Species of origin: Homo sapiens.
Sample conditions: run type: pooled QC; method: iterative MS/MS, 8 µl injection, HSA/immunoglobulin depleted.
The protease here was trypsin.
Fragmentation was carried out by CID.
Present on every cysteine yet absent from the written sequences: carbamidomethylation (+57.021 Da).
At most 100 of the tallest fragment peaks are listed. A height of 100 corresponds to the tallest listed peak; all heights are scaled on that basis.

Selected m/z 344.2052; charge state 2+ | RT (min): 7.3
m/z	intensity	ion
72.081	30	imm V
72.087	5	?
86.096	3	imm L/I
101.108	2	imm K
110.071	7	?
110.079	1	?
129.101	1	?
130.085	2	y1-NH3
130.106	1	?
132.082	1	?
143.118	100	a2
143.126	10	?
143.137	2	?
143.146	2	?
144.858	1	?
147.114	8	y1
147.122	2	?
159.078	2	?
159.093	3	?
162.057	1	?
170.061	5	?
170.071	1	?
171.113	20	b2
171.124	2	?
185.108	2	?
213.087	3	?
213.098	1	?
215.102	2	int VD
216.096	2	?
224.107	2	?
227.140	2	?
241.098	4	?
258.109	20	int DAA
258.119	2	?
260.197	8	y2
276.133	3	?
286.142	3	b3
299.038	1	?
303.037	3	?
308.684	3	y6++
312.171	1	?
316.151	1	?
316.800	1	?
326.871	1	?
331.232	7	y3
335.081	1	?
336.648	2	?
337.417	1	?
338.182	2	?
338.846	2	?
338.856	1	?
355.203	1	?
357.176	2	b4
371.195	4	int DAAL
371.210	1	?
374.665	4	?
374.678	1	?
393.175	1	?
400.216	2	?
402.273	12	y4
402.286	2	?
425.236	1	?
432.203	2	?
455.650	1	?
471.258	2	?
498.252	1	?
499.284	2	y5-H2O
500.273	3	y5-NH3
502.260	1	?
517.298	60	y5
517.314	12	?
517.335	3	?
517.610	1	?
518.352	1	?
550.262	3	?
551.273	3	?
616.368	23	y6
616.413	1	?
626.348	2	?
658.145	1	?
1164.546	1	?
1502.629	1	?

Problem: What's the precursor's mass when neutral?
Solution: A neutral mass of 686.396 Da follows from (m/z − 1.00728) × 2.

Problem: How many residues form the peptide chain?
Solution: 7 residues long.

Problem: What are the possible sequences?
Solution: AVDAALK [99%]

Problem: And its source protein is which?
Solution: Kininogen-1 (KNG1, P01042), residues 36 to 42.

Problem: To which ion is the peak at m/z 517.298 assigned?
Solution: m/z 517.298 is due to y5, that is, the last 5 residues (DAALK), charge 1+.

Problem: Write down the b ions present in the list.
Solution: b2, b3 and b4.

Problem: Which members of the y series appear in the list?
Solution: y1, y2, y3, y4, y5 and y6.